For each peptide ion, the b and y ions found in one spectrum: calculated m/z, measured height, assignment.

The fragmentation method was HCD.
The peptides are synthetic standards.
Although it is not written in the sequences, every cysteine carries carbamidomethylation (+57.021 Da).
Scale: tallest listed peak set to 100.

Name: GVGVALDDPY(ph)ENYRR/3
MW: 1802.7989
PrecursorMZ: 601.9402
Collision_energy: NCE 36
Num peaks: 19
157.097 18 b2
175.119 8 y1
214.119 14 b3
313.187 2 b4
369.188 3 y5++
490.703 2 y6++
494.283 1 y3
539.229 100 y7++
596.743 16 y8++
608.326 3 y4
654.256 10 y9++
710.798 11 y10++
737.369 2 y5
746.317 17 y11++
795.851 1 y12++
824.362 7 y13++
1077.451 12 y7
1192.478 2 y8
1307.505 2 y9

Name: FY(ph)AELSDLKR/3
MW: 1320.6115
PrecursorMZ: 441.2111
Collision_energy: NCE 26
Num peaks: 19
175.119 24 y1
208.653 100 y3++
266.166 15 y4++
303.214 40 y2
309.682 31 y5++
366.224 33 y6++
391.105 48 b2
416.298 40 y3
430.745 13 y7++
462.142 32 b3
466.264 81 y8++
531.325 60 y4
587.779 78 y9++
591.185 94 b4
618.357 82 y5
704.269 27 b5
731.441 29 y6
860.484 6 y7
906.328 10 b7

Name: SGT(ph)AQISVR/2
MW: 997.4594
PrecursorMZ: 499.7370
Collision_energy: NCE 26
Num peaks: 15
145.061 12 b2
175.119 14 y1
274.187 7 y2
301.685 9 y5++
326.075 16 b3
337.203 4 y6++
361.219 71 y3
397.112 4 b4
456.221 1 y8++
474.303 92 y4
525.170 10 b5
602.362 100 y5
638.255 3 b6
673.399 54 y6
854.413 2 y7

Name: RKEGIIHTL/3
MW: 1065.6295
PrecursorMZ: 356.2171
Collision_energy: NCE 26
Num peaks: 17
132.102 24 y1
143.105 2 b2++
207.627 11 b3++
233.150 30 y2
236.137 4 b4++
285.203 10 b2
292.679 3 b5++
349.221 5 b6++
370.208 8 y3
414.246 6 b3
417.751 100 b7++
468.275 23 b8++
471.267 11 b4
483.293 15 y4
584.352 12 b5
653.398 4 y6
697.436 22 b6

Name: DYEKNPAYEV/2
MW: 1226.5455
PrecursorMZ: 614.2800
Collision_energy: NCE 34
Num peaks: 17
118.086 49 y1
247.129 20 y2
279.098 35 b2
325.643 4 b5++
374.169 24 b6++
408.140 18 b3
409.688 8 b7++
410.192 14 y3
536.235 27 b4
578.282 24 y5
650.278 100 b5
747.331 4 b6
818.368 65 b7
820.420 10 y7
949.463 8 y8
981.431 22 b8
1110.474 6 b9

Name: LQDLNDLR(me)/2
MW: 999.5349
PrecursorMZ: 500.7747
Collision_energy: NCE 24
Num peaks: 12
189.135 4 y1
242.150 55 b2
302.219 25 y2
357.177 16 b3
417.246 5 y3
444.233 20 y7++
470.261 2 b4
531.289 15 y4
644.373 14 y5
699.331 3 b6
759.400 100 y6
887.458 6 y7

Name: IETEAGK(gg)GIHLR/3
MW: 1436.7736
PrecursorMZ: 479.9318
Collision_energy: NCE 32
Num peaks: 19
175.119 33 y1
243.134 49 b2
288.203 29 y2
298.187 6 y5++
344.182 4 b3
419.256 18 y6++
425.262 61 y3
447.767 31 y7++
483.286 61 y8++
538.346 13 y4
547.807 19 y9++
595.367 100 y5
598.331 47 y10++
601.283 6 b6
662.852 24 y11++
837.505 13 y6
894.527 61 y7
965.564 59 y8
1094.607 9 y9

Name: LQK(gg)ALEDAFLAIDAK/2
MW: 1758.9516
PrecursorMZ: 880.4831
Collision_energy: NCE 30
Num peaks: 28
147.113 13 y1
218.150 42 y2
242.150 40 b2
333.177 60 y3
446.261 35 y4
484.288 95 b3
517.298 51 y5
555.325 32 b4
565.796 5 b9++
622.338 4 b10++
630.382 30 y6
668.409 19 b5
759.912 94 y13++
777.451 23 y7
797.452 14 b6
823.941 24 y14++
848.488 30 y8
912.479 6 b7
963.515 57 y9
983.516 6 b8
1092.557 80 y10
1130.584 12 b9
1205.641 84 y11
1243.668 8 b10
1276.678 100 y12
1314.705 7 b11
1427.789 4 b12
1518.816 36 y13

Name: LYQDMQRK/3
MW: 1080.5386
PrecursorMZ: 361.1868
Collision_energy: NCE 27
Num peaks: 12
147.113 5 y1
277.155 5 b2
281.660 15 y4++
303.214 6 y2
339.174 6 y5++
403.203 33 y6++
431.272 15 y3
468.224 3 b7++
484.735 100 y7++
562.313 27 y4
677.340 77 y5
805.398 15 y6

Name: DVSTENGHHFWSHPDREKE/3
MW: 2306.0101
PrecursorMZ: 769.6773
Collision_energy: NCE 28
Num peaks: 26
148.060 4 y1
215.103 43 b2
276.155 3 y2
302.135 12 b3
387.193 4 y6++
455.723 8 y7++
499.239 5 y8++
561.299 10 y4
592.278 10 y9++
665.812 12 y10++
699.297 10 b12++
703.289 2 b7
734.342 19 y11++
767.827 11 b13++
773.379 57 y6
802.871 10 y12++
831.382 18 y13++
888.404 29 y14++
952.925 27 y15++
977.407 4 b9
997.470 10 y8
1003.449 32 y16++
1046.965 100 y17++
1124.476 4 b10
1183.549 6 y9
1330.617 3 y10

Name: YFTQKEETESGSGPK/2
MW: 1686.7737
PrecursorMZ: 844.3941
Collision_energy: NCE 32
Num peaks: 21
244.166 19 y2
301.187 19 y3
311.139 50 b2
388.219 10 y4
412.187 18 b3
445.241 12 y5
532.273 25 y6
574.775 24 y11++
638.804 12 y12++
661.315 11 y7
668.340 4 b5
689.328 66 y13++
762.363 25 y8
762.862 28 y14++
797.383 10 b6
891.405 44 y9
926.425 5 b7
1020.448 100 y10
1148.543 54 y11
1276.602 15 y12
1377.649 26 y13

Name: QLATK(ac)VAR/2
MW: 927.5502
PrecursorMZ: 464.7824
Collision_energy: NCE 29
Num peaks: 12
175.119 12 y1
242.150 9 b2
246.156 22 y2
258.169 5 y4++
308.692 19 y5++
313.187 4 b3
344.211 11 y6++
345.224 31 y3
515.330 34 y4
616.378 42 y5
687.415 100 y6
800.499 9 y7

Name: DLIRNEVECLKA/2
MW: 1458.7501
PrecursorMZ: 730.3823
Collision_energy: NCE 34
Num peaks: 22
218.150 69 y2
229.118 15 b2
331.234 9 y3
342.202 3 b3
371.198 8 b6++
420.732 4 b7++
485.254 8 b8++
491.265 12 y4
498.303 9 b4
565.269 3 b9++
612.346 6 b5
616.327 1 y10++
620.307 6 y5
672.869 10 y11++
719.376 2 y6
741.389 50 b6
840.457 39 b7
962.461 2 y8
969.500 100 b8
1118.562 2 y9
1129.531 64 b9
1242.615 51 b10